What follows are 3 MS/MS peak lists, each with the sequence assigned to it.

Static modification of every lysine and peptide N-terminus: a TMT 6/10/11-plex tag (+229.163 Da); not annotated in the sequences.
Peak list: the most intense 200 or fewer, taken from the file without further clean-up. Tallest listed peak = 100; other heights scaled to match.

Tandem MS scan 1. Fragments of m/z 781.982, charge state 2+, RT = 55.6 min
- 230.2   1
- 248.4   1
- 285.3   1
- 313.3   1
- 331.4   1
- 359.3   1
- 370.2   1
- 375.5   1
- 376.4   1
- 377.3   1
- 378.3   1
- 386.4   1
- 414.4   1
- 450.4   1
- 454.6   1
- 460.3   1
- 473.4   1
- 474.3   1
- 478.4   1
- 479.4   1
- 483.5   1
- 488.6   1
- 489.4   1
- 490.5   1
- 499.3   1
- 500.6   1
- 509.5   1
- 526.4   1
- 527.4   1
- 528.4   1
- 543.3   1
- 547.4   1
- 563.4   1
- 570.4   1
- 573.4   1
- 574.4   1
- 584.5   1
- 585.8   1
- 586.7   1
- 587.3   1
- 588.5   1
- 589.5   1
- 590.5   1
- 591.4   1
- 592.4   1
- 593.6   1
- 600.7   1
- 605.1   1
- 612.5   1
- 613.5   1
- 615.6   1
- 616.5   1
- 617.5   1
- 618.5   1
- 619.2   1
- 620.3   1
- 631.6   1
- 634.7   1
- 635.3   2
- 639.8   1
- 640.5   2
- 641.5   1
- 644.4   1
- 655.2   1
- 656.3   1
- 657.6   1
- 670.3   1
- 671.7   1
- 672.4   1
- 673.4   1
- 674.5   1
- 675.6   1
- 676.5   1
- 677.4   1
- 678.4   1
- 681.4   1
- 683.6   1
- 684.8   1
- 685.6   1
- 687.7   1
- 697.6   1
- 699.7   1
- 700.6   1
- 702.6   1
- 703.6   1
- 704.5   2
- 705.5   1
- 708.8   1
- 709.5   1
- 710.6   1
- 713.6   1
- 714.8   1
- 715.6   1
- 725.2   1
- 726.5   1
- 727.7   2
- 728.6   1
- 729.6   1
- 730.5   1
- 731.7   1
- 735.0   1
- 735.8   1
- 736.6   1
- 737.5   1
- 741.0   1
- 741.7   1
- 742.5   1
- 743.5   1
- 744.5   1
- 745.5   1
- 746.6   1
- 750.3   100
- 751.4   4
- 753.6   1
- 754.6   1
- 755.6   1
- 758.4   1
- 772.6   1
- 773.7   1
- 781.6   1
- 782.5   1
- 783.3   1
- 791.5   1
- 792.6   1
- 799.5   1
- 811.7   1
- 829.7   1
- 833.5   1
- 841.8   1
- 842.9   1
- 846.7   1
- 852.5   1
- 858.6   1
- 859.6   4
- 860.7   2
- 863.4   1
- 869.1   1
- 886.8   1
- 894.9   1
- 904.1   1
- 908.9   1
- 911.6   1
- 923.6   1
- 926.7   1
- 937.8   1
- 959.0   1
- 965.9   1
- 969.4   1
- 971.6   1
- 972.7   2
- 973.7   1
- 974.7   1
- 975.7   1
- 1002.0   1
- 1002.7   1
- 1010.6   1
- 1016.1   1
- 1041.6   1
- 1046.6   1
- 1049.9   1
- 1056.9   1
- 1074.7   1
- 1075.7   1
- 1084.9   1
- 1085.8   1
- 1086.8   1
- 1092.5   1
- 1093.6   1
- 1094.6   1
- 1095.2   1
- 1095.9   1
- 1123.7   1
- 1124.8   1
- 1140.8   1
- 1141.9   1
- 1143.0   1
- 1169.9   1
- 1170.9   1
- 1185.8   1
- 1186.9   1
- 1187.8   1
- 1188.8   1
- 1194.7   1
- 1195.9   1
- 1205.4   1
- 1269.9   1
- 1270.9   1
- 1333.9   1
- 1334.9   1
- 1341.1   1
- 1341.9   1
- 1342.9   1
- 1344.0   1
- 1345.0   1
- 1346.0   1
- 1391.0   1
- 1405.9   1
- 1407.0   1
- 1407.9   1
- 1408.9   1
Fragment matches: 859.6 (y6), 860.7 (y6 M+1)
First choice: M[Oxidation]TLISPSVLK (good)
Elemental formula: C65[13C]8H129N13[15N]2O19S; Bond coverage: 1 of 9; Residues the ladder does not order: M1-I4, S5-K10

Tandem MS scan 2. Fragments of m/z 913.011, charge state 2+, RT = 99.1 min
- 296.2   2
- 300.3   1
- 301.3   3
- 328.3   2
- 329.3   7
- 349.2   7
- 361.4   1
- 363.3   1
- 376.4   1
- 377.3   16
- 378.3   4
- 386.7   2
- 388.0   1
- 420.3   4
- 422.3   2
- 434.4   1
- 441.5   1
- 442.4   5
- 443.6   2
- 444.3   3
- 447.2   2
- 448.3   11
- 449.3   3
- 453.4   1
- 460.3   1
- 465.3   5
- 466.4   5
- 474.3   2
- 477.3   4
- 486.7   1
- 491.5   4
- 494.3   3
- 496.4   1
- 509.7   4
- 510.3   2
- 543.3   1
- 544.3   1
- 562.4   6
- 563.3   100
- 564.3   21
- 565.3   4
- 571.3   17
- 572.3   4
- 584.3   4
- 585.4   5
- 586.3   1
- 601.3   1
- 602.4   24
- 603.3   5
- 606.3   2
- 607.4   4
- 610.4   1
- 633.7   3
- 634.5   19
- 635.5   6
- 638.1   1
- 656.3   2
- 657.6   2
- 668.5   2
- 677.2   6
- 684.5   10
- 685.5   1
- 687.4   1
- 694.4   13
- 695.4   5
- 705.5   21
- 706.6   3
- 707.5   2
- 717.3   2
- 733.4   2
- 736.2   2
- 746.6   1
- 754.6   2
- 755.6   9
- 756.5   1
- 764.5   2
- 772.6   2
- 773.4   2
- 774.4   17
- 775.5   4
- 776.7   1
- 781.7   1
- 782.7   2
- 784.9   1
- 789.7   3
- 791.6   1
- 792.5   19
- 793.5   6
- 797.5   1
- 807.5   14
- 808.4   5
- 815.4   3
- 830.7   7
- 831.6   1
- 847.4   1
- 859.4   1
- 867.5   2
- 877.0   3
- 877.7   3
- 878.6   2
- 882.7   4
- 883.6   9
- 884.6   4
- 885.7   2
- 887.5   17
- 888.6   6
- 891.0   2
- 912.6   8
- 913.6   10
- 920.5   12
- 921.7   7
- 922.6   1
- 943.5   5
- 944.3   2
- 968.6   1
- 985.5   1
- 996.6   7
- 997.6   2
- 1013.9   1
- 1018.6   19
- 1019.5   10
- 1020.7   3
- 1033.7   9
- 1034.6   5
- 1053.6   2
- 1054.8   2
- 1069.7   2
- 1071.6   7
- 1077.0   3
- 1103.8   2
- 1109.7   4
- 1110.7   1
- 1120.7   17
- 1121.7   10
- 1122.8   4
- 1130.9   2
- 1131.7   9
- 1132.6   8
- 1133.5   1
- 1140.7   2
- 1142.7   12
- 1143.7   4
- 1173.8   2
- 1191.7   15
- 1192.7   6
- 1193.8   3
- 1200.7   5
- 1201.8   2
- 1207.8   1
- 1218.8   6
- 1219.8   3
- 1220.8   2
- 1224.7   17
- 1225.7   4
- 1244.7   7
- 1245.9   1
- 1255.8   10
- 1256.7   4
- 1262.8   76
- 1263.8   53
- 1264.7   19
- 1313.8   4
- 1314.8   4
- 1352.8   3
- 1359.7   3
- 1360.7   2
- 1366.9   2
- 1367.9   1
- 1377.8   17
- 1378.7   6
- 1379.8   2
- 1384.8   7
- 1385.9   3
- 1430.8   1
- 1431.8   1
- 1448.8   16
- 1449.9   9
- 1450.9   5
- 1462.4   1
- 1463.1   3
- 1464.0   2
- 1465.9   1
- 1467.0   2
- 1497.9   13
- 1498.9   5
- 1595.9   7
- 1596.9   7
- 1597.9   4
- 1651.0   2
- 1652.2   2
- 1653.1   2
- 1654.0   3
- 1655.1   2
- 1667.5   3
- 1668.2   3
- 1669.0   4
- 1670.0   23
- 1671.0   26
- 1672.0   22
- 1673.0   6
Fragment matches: 349.2 (a1), 377.3 (b1), 378.3 (b1 M+1), 420.3 (a2), 448.3 (b2), 449.3 (b2 M+1), 477.3 (y4-17), 494.3 (y4), 563.3 (b3), 564.3 (b3 M+1), 607.4 (y5), 634.5 (b4), 635.5 (b4 M+1), 694.4 (y6), 695.4 (y6 M+1), 705.5 (b5), 706.6 (b5 M+1), 774.4 (b6-18), 792.5 (b6), 793.5 (b6 M+1), 807.5 (y7), 808.4 (y7 M+1), 887.5 (b7-18), 888.6 (b7-18 M+1), 920.5 (y8), 921.7 (y8 M+1), 1018.6 (b8), 1019.5 (b8 M+1), 1033.7 (y9), 1034.6 (y9 M+1), 1120.7 (y10), 1121.7 (y10 M+1), 1131.7 (b9), 1132.6 (b9 M+1), 1191.7 (y11), 1192.7 (y11 M+1), 1200.7 (b10-18), 1201.8 (b10-18 M+1), 1218.8 (b10), 1219.8 (b10 M+1), 1244.7 (y12-18), 1245.9 (y12-18 M+1), 1262.8 (y12), 1263.8 (y12 M+1), 1313.8 (b11-18), 1359.7 (y13-18), 1377.8 (y13), 1378.7 (y13 M+1), 1448.8 (y14), 1449.9 (y14 M+1)
First choice: FADAASLLLSLMTSR (firm)
Elemental formula: C78[13C]4H138N19[15N]O24S; Bond coverage: 11 of 14; Residues the ladder does not order: M12-R15

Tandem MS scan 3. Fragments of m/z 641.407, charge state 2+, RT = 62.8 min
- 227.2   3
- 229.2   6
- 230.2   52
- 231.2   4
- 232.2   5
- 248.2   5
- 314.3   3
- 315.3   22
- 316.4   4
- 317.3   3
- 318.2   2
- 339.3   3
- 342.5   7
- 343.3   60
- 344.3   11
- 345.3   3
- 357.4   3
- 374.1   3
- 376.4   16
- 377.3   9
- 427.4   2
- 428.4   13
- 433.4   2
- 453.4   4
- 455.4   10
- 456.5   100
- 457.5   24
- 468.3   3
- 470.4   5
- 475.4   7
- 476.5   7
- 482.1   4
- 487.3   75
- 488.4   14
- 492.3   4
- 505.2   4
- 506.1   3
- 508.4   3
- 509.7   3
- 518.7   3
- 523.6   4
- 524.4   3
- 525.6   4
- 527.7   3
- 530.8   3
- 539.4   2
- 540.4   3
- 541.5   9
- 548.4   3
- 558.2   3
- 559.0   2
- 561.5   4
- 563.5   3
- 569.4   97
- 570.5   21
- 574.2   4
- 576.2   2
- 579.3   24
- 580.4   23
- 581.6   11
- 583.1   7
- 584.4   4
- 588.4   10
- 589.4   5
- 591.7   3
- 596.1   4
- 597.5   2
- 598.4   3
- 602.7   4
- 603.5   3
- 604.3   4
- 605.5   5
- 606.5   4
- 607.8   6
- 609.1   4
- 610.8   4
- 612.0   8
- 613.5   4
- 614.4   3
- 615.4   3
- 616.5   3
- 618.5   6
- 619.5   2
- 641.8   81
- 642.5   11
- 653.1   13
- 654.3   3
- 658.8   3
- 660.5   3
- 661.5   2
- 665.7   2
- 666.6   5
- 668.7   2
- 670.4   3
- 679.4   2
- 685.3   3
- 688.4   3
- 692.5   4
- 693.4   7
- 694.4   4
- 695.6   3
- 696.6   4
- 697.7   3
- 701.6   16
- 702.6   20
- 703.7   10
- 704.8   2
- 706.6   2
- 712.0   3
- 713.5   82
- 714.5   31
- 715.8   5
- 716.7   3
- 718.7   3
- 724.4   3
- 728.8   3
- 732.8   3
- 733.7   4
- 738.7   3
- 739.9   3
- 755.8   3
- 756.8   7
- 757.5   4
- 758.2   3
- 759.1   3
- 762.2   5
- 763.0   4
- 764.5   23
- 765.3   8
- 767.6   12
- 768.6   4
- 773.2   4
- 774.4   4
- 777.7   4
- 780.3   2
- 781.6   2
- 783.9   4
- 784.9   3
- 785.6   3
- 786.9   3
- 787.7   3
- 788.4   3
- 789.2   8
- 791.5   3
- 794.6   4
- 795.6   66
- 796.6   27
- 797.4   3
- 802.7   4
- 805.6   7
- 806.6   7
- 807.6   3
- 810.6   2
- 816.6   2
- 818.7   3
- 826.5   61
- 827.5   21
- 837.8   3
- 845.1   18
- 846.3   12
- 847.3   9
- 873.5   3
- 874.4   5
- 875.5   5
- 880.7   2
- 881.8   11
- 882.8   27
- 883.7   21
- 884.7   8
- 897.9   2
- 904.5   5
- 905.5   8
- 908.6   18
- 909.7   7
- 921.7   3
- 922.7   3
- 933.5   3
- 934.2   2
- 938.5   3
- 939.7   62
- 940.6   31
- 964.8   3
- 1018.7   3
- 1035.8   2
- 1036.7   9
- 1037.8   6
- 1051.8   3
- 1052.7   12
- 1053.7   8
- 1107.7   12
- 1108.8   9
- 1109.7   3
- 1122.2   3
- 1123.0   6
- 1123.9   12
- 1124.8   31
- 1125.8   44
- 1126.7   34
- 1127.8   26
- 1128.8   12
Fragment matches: 315.3 (a1), 343.3 (b1), 428.4 (a2), 456.5 (b2), 457.5 (b2 M+1), 487.3 (y4), 488.4 (y4 M+1), 541.5 (a3), 569.4 (b3), 570.5 (b3 M+1), 598.4 (y5-18), 666.6 (b4), 713.5 (y6), 714.5 (y6 M+1), 767.6 (a5), 795.6 (b5), 796.6 (b5 M+1), 826.5 (y7), 827.5 (y7 M+1), 908.6 (b6), 909.7 (b6 M+1), 939.7 (y8), 940.6 (y8 M+1), 1018.7 (b7-18), 1036.7 (b7), 1037.8 (b7 M+1), 1107.7 (b8), 1108.8 (b8 M+1)
First choice: LILPELQAR (firm)
Elemental formula: C56[13C]4H105N14[15N]O15; Bond coverage: 8 of 8; Residues the ladder does not order: none

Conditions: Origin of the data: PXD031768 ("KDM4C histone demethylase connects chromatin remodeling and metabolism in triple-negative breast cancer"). The sample derives from Homo sapiens. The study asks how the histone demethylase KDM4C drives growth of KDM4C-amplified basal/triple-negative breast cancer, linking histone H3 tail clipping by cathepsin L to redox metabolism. The sample: extract: KDM4C chromatin immunoprecipitation (RIME). Digestion: trypsin. Run on LTQ Orbitrap Velos, fragmented with CID. Low-resolution MS/MS; allow 0.5 m/z on fragment masses.